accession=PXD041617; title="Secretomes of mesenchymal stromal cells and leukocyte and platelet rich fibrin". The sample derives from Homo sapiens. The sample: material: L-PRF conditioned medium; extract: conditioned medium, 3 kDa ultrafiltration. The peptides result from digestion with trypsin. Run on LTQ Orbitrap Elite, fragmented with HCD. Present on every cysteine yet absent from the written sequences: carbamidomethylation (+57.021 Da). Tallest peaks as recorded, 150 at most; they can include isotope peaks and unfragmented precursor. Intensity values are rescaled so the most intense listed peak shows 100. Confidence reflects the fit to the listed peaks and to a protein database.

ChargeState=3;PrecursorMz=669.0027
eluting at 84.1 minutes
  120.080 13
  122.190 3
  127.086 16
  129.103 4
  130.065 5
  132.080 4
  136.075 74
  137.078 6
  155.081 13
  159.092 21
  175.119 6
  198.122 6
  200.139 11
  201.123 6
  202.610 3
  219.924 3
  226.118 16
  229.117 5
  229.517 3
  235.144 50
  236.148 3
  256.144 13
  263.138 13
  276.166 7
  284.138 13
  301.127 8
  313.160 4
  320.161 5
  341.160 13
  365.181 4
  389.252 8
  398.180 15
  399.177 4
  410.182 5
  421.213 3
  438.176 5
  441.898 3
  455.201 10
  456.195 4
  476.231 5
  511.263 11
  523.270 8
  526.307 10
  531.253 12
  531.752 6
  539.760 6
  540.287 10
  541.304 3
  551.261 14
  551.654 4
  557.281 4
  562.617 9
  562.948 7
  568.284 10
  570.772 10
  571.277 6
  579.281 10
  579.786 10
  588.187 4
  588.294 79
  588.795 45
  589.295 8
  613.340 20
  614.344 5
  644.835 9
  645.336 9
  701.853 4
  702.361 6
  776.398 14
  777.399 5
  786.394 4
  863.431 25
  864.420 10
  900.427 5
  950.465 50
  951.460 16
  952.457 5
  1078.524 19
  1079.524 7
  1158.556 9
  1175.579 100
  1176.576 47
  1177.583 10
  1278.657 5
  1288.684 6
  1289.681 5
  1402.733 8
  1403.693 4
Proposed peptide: VYGPWNLPQSSYSHLTR 0.99
Elemental formula: C92H133N25O26 | Calculated mass: 2003.9854 Da | Error: +0.5 ppm | Share of listed intensity explained: 81% | Bonds covered: 14 of 16 | Source protein: Extracellular matrix protein 1 (ECM1, Q16610) | Peptide ends: one end was not made by the enzyme
Fragment ions: 1175.579 y10, 588.294 y10^2, 136.075 immonium Y, 235.144 a2, 950.465 y8, 1176.576 y10 M+1, 588.795 y10^2 M+1, 863.431 y7, 159.092 immonium W, 613.340 y5, 1078.524 y9, 951.460 y8 M+1, 127.086 internal-GP-CO, 226.118 internal-PQ, 398.180 internal-PWN, 776.398 y6, 155.081 internal-GP, 284.138 internal-PW, 256.144 internal-PW-CO, 263.138 b2, 341.160 internal-GPW, 531.253 y9-NH3^2, 511.263 internal-PWNL, 579.281 y10-H2O^2, 455.201 internal-GPWN, 526.307 y4, 1177.583 y10 M+2, 579.786 y10-H2O^2 M+1, 644.835 y11^2, 1158.556 y10-NH3, 562.617 y14^3, 645.336 y11^2 M+1, 389.252 y3, 301.127 internal-WN, 589.295 y10^2 M+2, 562.948 y14^3 M+1, 276.166 y2, 1079.524 y9 M+1, 175.119 y1, 702.361 y12^2 M+1, 198.122 internal-PQ-CO, 137.078 immonium Y M+1, 531.752 y9-NH3^2 M+1, 539.760 y9^2, 952.457 y8 M+2, 320.161 b3, 777.399 y6 M+1, 614.344 y5 M+1, 701.853 y12^2, 786.394 y13-NH3^2, 236.148 a2 M+1